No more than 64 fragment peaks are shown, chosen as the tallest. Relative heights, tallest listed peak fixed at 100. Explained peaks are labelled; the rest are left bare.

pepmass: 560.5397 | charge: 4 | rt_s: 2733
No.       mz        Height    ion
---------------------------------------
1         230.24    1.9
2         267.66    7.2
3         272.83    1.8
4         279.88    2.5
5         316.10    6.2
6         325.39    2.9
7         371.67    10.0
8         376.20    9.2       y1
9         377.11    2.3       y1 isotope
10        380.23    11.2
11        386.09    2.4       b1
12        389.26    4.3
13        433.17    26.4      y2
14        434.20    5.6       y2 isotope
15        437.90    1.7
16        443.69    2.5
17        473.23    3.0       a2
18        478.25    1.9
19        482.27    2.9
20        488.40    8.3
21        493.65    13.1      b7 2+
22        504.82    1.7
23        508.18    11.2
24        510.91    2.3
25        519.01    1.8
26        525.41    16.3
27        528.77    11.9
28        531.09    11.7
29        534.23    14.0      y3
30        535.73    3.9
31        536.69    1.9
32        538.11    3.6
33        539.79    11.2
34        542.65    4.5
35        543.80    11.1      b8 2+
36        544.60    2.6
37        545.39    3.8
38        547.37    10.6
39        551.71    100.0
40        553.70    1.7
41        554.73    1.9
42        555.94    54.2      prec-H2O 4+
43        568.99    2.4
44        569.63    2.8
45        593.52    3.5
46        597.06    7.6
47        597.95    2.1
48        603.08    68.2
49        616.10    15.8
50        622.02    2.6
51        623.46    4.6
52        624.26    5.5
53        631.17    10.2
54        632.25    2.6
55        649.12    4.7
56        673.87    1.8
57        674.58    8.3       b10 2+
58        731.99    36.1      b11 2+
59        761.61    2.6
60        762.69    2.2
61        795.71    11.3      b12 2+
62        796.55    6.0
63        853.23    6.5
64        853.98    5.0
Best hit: [+229.1629]-RDGSLQVTC[+57.0215]TDQDTGK[+229.1629]
ID confidence: 0.99
Modifications: a TMT 6/10/11-plex tag on the N-terminus, carbamidomethylation on C9 and a TMT 6/10/11-plex tag on K16
Elemental formula: C85[13C]8H157N25[15N]2O34S
Precursor mass error: -0.9 ppm
Backbone bonds with an ion: 9 of 15
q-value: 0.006
Source protein: Heat shock 70 kDa protein 14 (Hspa14, Q99M31)
Position in protein: 484-499
Neutral mass: 2238.130 Da
Residues the ladder does not order: D2-V7, C9-T10

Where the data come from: Source species: Mus musculus. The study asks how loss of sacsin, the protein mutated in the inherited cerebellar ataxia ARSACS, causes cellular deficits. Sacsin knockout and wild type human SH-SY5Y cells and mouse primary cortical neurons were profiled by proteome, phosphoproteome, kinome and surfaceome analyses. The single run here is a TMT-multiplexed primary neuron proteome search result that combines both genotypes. Digestion: trypsin. The method of fragmentation was CID. Low-resolution MS/MS; allow 0.5 m/z on fragment masses.